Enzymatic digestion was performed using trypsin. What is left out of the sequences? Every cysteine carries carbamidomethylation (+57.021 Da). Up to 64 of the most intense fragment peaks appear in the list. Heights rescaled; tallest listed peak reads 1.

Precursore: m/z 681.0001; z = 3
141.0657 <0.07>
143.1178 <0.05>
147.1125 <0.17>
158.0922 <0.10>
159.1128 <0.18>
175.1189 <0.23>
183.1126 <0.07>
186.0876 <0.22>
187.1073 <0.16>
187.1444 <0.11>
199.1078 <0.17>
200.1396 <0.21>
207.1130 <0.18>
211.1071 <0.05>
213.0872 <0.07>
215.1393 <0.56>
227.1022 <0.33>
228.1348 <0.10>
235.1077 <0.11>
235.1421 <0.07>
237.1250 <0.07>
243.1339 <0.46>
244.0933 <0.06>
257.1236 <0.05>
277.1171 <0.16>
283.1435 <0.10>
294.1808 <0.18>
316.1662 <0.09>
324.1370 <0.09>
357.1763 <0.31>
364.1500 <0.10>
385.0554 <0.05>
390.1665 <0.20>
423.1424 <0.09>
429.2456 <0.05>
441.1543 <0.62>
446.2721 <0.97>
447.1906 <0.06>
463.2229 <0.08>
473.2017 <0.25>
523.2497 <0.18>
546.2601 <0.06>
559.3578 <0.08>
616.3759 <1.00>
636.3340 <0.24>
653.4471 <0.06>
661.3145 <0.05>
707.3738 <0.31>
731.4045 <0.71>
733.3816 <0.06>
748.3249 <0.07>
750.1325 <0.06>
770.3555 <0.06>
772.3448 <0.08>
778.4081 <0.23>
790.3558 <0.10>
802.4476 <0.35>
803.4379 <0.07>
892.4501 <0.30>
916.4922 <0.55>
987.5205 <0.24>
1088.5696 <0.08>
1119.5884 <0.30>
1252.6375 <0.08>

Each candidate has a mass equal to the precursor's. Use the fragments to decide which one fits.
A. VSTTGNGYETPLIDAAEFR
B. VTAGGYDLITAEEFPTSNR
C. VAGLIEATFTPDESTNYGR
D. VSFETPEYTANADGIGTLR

Result: D, VSFETPEYTANADGIGTLR.

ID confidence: high
Peak assignments:
mz,ion
175.1189,y1
446.2721,y4
559.3578,y5
616.3759,y6
731.4045,y7
802.4476,y8
916.4922,y9
987.5205,y10
1088.5696,y11
187.1073,b2
463.2229,b4
661.3145,b6
790.3558,b7
158.0922,y1-17
429.2456,y4-17
316.1662,b3-18
546.2601,b5-18
772.3448,b7-18
159.1128,a2
186.0876,internal AN
187.1444,internal TL-28
199.1078,internal TP
207.1130,internal SF-28
215.1393,internal TL
227.1022,internal PE
228.1348,internal GIG
235.1077,internal SF
244.0933,internal ADG
257.1236,internal ANA
277.1171,internal FE
357.1763,internal ADGI
364.1500,internal SFE
390.1665,internal PEY